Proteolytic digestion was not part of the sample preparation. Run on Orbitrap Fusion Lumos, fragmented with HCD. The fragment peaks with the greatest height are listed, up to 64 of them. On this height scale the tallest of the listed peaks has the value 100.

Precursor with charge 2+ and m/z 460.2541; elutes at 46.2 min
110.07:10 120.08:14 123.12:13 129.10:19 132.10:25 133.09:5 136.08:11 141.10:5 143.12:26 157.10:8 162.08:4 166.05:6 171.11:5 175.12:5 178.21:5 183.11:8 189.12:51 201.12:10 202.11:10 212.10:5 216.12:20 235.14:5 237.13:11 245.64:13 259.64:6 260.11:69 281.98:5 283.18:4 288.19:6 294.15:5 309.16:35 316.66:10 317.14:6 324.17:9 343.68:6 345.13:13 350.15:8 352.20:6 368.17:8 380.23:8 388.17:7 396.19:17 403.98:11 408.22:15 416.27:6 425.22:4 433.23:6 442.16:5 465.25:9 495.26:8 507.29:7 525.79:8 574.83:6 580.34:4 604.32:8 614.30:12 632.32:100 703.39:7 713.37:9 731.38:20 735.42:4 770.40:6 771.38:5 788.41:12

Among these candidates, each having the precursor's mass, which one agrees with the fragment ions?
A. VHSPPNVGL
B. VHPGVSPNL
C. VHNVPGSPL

Candidate A. Number of matched b and y ions: 10 for A, 4 for B and 4 for C.

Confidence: very strong, 99%
Labelled peaks:
b6	632.32
y2	189.12
int PPN	309.16
y1	132.10
b7	731.38
int SPPN	396.19
int PPNV	408.22
b6-H2O	614.30
b8	788.41
b2	237.13
b4-H2O(2+)	202.11
b6(2+)	316.66
imm(H)	110.07
int PPNVG	465.25
b3	324.17
b7-H2O	713.37
a6	604.32
a7	703.39
b8-H2O	770.40
y3	288.19
b5(2+)	259.64
y2-H2O	171.11
b8-NH3	771.38